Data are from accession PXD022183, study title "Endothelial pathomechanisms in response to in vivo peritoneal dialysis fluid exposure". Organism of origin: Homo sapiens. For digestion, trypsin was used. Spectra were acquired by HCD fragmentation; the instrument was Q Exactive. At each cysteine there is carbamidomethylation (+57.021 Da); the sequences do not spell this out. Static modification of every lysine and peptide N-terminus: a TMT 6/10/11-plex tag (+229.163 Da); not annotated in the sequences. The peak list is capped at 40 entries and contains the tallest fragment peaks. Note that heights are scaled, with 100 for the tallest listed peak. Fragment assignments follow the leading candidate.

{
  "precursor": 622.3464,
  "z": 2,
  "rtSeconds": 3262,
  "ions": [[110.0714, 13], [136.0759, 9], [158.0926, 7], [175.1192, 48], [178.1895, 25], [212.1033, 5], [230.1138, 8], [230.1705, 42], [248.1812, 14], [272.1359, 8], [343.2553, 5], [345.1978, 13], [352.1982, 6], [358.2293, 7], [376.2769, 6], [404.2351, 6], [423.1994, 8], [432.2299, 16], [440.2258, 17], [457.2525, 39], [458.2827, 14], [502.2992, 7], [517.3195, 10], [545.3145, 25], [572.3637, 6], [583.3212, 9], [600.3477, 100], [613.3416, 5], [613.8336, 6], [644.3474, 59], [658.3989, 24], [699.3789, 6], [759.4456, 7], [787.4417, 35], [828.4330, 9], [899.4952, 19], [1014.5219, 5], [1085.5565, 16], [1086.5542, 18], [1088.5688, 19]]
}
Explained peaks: 175.1192 -> y1, 457.2525 -> y4, 699.3789 -> y6, 899.4952 -> y8, 345.1978 -> b1, 432.2299 -> b2, 545.3145 -> b3, 658.3989 -> b4, 787.4417 -> b5, 158.0926 -> y1-NH3, 272.1359 -> y2-NH3, 440.2258 -> y4-NH3, 404.2351 -> a2, 517.3195 -> a3, 759.4456 -> a5, 613.3416 -> p-H2O++, 613.8336 -> p-NH3++, 230.1705 -> whole tag
Putative IDs:
* DSILEPANR [0.99]
Modified residues: only the fixed ones; Calculated monoisotopic mass: 1242.6771 Da; Matched intensity: 48%; Bond coverage: 6 of 8; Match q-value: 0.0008; Taxon: Homo sapiens